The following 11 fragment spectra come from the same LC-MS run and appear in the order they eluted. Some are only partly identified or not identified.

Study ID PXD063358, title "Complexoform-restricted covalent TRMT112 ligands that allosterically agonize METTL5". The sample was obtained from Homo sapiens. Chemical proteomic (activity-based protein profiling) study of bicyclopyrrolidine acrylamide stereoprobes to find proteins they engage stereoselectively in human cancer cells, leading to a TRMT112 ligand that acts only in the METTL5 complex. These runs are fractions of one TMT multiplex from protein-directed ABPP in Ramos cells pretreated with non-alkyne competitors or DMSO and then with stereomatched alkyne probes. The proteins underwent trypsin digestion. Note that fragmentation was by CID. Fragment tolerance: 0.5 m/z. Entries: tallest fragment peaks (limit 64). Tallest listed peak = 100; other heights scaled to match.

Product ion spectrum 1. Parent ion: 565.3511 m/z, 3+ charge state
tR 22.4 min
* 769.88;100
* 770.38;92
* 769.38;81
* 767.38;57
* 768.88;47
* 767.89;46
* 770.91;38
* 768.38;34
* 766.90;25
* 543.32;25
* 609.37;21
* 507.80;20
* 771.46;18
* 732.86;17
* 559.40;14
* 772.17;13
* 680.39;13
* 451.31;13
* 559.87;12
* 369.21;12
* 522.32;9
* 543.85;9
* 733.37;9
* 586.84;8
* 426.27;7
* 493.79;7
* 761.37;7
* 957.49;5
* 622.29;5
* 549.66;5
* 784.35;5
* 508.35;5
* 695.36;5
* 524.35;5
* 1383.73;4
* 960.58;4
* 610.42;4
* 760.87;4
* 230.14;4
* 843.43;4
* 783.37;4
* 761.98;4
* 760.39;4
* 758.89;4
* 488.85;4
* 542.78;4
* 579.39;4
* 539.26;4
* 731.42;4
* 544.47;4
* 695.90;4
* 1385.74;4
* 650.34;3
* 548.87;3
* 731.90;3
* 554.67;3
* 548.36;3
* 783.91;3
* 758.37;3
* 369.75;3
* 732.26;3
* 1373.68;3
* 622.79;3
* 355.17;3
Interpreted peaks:
451.31 y1 +K[TMTpro]
522.32 y2 +A
609.37 y3 +S
680.39 y4 +A
843.43 y5 +Y
957.49 y6 +N
369.21 b1(2+) +[TMTpro]-K[TMTpro]
426.27 b2(2+) +N
507.80 b3(2+) +Y
543.32 b4(2+) +A
586.84 b5(2+) +S
622.29 b6(2+) +A
559.40 precursor-18(3+)
610.42 y3 isotope
Candidate: [TMTpro]-K[TMTpro]NYASAK[TMTpro]
Est. probability: 0.90
Competing matches: none close
Mods: a TMTpro tag on the N-terminus, a TMTpro tag on K1 and a TMTpro tag on K7; Calculated monoisotopic mass: 1693.0344 Da; Matched intensity: 18%; Cleavages seen: 6 of 6; Neutral mass: 1693.031 Da

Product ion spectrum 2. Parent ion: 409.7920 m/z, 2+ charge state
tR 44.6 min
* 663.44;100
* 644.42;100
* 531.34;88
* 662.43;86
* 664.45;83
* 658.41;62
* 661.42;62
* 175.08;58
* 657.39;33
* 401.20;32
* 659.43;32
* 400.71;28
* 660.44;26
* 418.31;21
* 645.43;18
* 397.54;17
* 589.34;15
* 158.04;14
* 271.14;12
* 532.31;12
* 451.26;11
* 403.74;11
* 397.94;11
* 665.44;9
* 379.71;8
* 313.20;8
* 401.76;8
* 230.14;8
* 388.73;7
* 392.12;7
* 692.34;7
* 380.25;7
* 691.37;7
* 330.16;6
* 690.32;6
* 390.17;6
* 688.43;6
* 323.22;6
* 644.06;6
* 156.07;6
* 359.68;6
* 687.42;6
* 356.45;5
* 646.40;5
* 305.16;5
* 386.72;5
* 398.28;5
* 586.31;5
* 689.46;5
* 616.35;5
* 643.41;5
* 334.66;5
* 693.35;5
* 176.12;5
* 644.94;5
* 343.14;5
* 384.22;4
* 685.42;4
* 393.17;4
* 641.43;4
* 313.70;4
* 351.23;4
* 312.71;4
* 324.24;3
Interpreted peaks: none made
Candidate: unknown
Neutral mass: 817.569 Da

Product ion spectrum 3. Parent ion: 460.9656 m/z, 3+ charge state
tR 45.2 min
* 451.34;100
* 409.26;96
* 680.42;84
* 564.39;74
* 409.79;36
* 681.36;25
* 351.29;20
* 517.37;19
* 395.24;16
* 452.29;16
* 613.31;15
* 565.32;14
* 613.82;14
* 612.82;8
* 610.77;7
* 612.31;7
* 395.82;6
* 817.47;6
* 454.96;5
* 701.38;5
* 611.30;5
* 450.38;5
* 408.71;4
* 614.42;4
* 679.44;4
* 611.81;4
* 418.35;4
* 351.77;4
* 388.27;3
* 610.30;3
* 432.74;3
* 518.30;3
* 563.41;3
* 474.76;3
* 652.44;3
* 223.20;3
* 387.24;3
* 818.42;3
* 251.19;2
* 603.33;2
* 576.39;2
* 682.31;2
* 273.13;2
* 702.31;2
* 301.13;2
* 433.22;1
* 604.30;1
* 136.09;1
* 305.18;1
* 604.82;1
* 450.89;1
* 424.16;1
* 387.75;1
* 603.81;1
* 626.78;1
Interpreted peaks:
451.34 y1 +K[TMTpro]
564.39 y2 +L
679.44 y3 +D
351.77 b4(2+)
817.47 b5 +D
409.26 b5(2+)
452.29 y1 isotope
565.32 y2 isotope
818.42 b5 isotope
Candidate: [TMTpro]-LAGRDLK[TMTpro]
Est. probability: 0.40
Competing matches: none close
Neutral mass: 1379.875 Da

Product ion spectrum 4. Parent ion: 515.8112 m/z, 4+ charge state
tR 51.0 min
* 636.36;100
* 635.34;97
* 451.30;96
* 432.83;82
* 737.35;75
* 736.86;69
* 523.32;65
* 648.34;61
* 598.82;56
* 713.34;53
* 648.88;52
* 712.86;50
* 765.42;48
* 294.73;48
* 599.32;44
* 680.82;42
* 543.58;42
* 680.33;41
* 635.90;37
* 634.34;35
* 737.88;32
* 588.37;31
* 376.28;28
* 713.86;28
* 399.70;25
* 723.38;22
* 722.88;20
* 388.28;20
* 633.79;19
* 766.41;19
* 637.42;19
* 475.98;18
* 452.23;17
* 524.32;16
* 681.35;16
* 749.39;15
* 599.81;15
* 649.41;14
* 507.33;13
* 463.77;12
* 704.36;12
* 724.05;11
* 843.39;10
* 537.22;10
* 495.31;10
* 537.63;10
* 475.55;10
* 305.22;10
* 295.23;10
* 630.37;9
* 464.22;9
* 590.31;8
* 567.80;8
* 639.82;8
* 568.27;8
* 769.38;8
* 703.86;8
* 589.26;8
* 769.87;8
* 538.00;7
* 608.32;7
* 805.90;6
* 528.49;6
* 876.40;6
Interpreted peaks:
451.30 y1 +K[TMTpro]
588.37 y2 +H
463.77 y5(2+) +PQI
598.82 y7(2+) +NR
648.34 y8(2+) +V
713.34 y9(2+) +E
769.38 y10(2+) +L
376.28 b1 +[TMTpro]-A
523.32 b2 +F
636.36 b3 +L
765.42 b4 +E
567.80 b7(2+) +VNR
680.82 b9(2+) +PQ
736.86 b10(2+) +I
805.90 b11(2+) +H
495.31 a2
608.32 a3
432.83 y8(3+) or b5(2+)
452.23 y1 isotope
524.32 b2 isotope
589.26 y2 isotope
637.42 b3 isotope
766.41 b4 isotope
Candidate: [TMTpro]-AFLEVNRPQIHK[TMTpro]
Est. probability: 0.99
Competing matches: none close
Mods: a TMTpro tag on the N-terminus and a TMTpro tag on K12; Calculated monoisotopic mass: 2059.2188 Da; Matched intensity: 48%; Cleavages seen: 9 of 11; Neutral mass: 2059.216 Da

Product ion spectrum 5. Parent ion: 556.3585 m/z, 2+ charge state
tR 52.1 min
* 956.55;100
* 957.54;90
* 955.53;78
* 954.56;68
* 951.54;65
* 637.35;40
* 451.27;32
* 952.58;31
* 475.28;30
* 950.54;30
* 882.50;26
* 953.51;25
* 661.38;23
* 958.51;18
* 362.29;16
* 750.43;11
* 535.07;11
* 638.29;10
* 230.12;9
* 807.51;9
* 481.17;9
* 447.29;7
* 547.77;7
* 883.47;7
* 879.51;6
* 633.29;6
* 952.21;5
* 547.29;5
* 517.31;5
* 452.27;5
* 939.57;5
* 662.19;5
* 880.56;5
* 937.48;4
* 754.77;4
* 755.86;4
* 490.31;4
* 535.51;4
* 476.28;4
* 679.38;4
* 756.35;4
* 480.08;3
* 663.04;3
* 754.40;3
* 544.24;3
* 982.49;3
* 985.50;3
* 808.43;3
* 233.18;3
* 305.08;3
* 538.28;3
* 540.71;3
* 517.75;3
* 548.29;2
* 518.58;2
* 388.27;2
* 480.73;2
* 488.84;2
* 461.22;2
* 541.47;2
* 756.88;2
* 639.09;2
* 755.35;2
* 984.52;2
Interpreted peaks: none made
Candidate: unassigned
Neutral mass: 1110.702 Da

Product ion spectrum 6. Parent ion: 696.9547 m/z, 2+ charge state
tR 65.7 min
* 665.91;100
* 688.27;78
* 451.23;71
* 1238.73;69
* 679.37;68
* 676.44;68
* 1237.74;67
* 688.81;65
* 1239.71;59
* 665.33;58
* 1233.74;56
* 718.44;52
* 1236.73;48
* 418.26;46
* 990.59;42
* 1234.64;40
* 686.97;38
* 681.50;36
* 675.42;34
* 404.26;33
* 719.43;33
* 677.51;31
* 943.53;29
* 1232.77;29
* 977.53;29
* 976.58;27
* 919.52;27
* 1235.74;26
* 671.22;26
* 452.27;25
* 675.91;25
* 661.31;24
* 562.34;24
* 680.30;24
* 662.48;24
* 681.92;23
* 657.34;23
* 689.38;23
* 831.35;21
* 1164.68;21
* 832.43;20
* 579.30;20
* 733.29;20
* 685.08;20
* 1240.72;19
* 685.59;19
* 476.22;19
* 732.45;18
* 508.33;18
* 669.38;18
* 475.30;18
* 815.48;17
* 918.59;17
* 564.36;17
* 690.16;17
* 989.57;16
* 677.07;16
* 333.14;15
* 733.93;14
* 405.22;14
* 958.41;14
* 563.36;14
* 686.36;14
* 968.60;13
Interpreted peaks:
451.23 y1 +K[TMTpro]
564.36 y2 +I
661.31 y3 +P
718.44 y4 +G
831.35 y5 +L
918.59 y6 +S
989.57 y7 +A
404.26 b1 +[TMTpro]-V
475.30 b2 +A
562.34 b3 +S
675.42 b4 +L
732.45 b5 +G
657.34 b4-18
688.27 precursor-18(2+)
688.81 precursor-17(2+)
452.27 y1 isotope
Candidate: [TMTpro]-VASLGPIK[TMTpro]
Est. probability: 0.99
Competing matches: none close
Mods: a TMTpro tag on the N-terminus and a TMTpro tag on K8; Calculated monoisotopic mass: 1391.8997 Da; Matched intensity: 26%; Cleavages seen: 7 of 7; Neutral mass: 1391.895 Da

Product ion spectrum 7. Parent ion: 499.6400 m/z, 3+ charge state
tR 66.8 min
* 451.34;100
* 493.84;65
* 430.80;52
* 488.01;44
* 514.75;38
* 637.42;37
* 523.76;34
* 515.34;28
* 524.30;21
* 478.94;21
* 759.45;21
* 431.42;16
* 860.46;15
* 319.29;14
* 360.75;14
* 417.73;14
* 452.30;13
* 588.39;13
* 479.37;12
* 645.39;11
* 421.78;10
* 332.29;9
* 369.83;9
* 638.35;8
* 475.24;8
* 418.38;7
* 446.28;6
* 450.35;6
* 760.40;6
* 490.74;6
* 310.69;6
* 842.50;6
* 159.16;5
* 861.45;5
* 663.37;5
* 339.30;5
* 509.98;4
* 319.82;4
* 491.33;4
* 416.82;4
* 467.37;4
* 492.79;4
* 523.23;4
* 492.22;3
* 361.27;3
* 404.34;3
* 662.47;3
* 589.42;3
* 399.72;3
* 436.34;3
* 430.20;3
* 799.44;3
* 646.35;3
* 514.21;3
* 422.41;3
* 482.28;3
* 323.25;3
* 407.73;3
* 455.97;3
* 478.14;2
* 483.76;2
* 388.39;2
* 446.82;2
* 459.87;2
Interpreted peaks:
451.34 y1 +K[TMTpro]
637.42 y2 +W
319.29 y2(2+)
369.83 y3(2+) +T
404.34 b1 +[TMTpro]-V
475.24 b2 +A
588.39 b3 +L
645.39 b4 +G
323.25 b4(2+)
759.45 b5 +N
860.46 b6 +T
430.80 b6(2+)
523.76 b7(2+) +W
417.73 y4-18(2+)
842.50 b6-18
421.78 b6-18(2+)
514.75 b7-18(2+)
493.84 precursor-18(3+)
159.16 W immonium
452.30 y1 isotope
589.42 b3 isotope
638.35 y2 isotope
646.35 b4 isotope
760.40 b5 isotope
861.45 b6 isotope
Candidate: [TMTpro]-VALGNTWK[TMTpro]
Est. probability: 0.99
Competing matches: none close
Mods: a TMTpro tag on the N-terminus and a TMTpro tag on K8; Calculated monoisotopic mass: 1495.9008 Da; Matched intensity: 64%; Cleavages seen: 7 of 7; Neutral mass: 1495.898 Da

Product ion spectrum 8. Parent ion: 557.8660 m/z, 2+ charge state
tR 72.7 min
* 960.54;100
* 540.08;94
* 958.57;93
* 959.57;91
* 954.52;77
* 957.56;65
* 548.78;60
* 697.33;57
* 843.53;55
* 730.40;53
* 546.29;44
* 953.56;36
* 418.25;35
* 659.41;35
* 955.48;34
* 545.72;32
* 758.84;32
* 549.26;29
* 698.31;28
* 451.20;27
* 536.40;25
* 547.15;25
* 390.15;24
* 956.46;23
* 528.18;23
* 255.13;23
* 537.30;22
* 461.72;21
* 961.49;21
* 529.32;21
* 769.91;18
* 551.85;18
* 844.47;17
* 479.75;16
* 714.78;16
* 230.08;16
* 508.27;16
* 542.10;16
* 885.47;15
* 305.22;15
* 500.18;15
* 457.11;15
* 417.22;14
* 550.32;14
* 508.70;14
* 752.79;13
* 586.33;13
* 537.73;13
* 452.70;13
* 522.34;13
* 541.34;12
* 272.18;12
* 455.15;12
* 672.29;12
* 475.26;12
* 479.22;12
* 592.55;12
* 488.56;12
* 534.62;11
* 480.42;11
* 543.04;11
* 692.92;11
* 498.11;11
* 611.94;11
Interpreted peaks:
272.18 y2 +PR
697.33 y7
418.25 b1 +[TMTpro]-L
475.26 b2 +G
546.29 b3 +A
659.41 b4 +L
730.40 b5 +A
843.53 b6 +L
255.13 y2-17
548.78 precursor-18(2+)
698.31 y7 isotope
844.47 b6 isotope
Candidate: [TMTpro]-LGALALPR
Est. probability: 0.95
Competing matches: none close
Mods: a TMTpro tag on the N-terminus; Calculated monoisotopic mass: 1113.7195 Da; Matched intensity: 24%; Cleavages seen: 6 of 7; Neutral mass: 1113.717 Da

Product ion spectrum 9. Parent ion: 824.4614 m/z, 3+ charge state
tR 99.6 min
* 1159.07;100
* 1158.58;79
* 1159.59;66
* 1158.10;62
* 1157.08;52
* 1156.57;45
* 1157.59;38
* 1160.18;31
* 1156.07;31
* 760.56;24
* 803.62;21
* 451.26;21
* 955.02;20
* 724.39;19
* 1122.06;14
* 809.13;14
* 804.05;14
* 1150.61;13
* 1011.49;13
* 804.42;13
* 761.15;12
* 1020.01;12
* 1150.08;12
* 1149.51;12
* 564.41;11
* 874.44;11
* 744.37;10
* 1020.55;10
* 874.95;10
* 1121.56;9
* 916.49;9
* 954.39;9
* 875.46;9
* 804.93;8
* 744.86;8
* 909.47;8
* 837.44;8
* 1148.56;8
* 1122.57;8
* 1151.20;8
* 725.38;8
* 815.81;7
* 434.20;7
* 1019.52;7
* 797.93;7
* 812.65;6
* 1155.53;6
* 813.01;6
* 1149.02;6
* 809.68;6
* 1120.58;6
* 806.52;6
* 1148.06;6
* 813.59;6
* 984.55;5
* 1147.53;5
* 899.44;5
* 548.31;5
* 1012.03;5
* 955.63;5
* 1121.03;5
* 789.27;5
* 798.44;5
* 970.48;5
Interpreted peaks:
451.26 y1 +K[TMTpro]
564.41 y2 +L
724.39 y3 +C[Carbamidomethyl]
837.44 y4 +L
984.55 y5 +F
1020.01 y14(2+)
434.20 b1 +[TMTpro]-E
760.56 b4 +VNL
916.49 b5 +R
744.37 b10(2+)
874.44 b12(2+) +FL
954.39 b13(2+) +C[Carbamidomethyl]
899.44 b5-17
809.13 b11-18(2+)
725.38 y3 isotope
Candidate: [TMTpro]-EVNLRPQMSQFLC[Carbamidomethyl]LK[TMTpro]
Est. probability: 0.90
Competing matches: none close
Mods: a TMTpro tag on the N-terminus, carbamidomethylation on C13 and a TMTpro tag on K15; Calculated monoisotopic mass: 2470.3686 Da; Matched intensity: 17%; Cleavages seen: 8 of 14; Neutral mass: 2470.362 Da

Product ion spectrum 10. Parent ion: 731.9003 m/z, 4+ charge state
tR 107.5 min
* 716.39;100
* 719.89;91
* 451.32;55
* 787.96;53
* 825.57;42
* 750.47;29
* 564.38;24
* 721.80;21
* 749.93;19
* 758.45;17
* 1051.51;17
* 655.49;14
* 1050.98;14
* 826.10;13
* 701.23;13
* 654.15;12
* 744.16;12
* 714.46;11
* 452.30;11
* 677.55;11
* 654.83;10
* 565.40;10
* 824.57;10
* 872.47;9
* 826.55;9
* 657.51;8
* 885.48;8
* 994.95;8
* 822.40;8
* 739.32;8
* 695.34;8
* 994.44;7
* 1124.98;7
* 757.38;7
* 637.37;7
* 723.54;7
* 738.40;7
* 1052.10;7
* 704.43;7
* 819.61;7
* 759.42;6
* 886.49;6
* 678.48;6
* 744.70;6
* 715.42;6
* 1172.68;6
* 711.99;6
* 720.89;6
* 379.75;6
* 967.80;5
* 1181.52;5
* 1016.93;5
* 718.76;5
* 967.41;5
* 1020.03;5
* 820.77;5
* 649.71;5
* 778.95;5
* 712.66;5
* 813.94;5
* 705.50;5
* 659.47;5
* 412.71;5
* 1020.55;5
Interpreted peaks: none made
Candidate: none found
Neutral mass: 2923.572 Da

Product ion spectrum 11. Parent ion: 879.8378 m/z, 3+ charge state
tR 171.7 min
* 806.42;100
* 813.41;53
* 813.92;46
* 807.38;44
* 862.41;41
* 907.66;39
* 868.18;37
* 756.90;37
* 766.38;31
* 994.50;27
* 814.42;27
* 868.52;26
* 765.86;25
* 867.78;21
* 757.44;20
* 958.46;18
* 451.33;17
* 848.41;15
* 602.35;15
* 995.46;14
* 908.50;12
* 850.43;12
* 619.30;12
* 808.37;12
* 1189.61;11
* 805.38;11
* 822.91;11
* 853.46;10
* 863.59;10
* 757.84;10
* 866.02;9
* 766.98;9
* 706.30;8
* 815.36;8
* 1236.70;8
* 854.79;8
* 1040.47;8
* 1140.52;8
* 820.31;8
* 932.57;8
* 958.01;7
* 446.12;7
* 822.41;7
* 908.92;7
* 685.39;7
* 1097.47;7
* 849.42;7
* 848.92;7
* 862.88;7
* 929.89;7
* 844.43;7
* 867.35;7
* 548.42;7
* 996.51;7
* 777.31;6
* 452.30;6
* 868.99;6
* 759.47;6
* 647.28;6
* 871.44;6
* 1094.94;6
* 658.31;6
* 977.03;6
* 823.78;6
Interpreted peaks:
451.33 y1 +K[TMTpro]
806.42 y4 +PEE
994.50 y6 +ST
759.47 b4
766.38 b11(2+)
822.91 b12(2+) +L
866.02 b13(2+) +S
756.90 b11-18(2+)
813.41 b12-18(2+)
907.66 y5 or b14-18(2+)
452.30 y1 isotope
807.38 y4 isotope
995.46 y6 isotope
Candidate: [TMTpro]-EVLLLMQALNTLSTPEEK[TMTpro]
Est. probability: 0.90
Competing matches: none close
Mods: a TMTpro tag on the N-terminus and a TMTpro tag on K18; Calculated monoisotopic mass: 2636.4956 Da; Matched intensity: 39%; Cleavages seen: 6 of 17; Neutral mass: 2636.492 Da